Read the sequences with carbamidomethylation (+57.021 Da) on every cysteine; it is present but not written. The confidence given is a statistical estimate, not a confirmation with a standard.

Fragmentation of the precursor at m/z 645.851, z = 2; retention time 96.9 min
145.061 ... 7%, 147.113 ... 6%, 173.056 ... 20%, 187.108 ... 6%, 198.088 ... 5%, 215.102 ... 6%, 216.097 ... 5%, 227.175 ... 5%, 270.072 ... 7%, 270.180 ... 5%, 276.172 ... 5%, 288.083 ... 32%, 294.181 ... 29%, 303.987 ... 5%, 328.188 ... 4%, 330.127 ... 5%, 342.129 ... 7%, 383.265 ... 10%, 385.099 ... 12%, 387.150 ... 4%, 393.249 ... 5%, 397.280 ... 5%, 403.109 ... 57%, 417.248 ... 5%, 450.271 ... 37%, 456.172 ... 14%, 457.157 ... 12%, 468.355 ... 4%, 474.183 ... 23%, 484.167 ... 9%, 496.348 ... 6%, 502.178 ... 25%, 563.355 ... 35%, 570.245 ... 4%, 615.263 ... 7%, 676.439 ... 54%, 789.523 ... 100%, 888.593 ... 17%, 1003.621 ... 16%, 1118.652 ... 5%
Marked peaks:
  147.11 y1+
  294.18 y2+
  393.25 y3+
  450.27 y4+
  563.36 y5+
  676.44 y6+
  789.52 y7+
  888.59 y8+
  1003.62 y9+
  1118.65 y10+
  173.06 b2+
  288.08 b3+
  403.11 b4+
  502.18 b5+
  615.26 b6+
  276.17 y2-H2O+
  270.07 b3-H2O+
  385.10 b4-H2O+
  484.17 b5-H2O+
  145.06 a2+
  474.18 a5+
  187.11 internal DV-CO
  215.10 internal DV
  227.18 internal II
  270.18 internal IGV
  328.19 internal DVI
  330.13 internal DDV
  383.27 internal IIGV
  387.15 internal GDDV
  397.28 internal IIIG
  417.25 internal IGVF
Proposed sequence: DGDDVIIIGVFK
Confidence: near certain, 99%
Lower-ranked matches: n/a
Modified residues: none
Calculated mass: 1289.6867 Da
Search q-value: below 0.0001
Residues the ladder does not order: D1-G2

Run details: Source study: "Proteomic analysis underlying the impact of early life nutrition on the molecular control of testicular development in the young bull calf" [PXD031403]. Species of origin: Bos taurus. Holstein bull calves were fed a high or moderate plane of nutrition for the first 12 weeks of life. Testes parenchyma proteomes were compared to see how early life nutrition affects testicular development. Conditions of this sample: material: testes parenchyma. The digestion used trypsin. MS instrument: Q Exactive | fragmentation: HCD.